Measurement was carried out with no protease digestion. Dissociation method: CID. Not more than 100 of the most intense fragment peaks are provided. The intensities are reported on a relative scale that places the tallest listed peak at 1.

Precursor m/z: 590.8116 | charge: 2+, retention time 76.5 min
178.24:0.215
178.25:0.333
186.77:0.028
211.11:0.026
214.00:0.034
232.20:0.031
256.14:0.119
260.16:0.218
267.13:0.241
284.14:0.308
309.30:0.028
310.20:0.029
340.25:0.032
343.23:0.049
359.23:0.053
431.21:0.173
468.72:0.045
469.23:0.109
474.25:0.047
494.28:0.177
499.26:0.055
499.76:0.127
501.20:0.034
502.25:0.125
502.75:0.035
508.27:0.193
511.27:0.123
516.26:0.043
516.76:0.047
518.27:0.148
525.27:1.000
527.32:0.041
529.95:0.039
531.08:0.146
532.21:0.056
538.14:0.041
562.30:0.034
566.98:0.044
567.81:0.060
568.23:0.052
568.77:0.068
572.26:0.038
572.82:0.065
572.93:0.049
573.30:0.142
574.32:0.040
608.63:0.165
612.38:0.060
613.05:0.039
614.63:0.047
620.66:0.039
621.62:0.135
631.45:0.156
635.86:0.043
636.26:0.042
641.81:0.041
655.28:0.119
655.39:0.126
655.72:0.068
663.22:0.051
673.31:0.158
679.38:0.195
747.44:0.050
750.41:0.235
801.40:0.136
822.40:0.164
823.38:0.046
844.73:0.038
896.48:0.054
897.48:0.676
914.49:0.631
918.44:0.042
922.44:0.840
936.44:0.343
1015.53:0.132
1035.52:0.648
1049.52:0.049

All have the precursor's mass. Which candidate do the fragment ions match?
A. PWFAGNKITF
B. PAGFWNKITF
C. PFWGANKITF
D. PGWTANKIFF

A, peptide PWFAGNKITF.

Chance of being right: 0.99
Peak assignments: y2 = 267.13, y6 = 679.38, y7 = 750.41, y8 = 897.48, b2 = 284.14, b3 = 431.21, b4 = 502.25, b6 = 673.31, b7 = 801.40, b8 = 914.49, b9 = 1015.53, b9 2+ = 508.27, b8-H2O = 896.48, b9-H2O 2+ = 499.26, b9-NH3 2+ = 499.76, a2 = 256.14, a4 = 474.25, int KIT = 343.23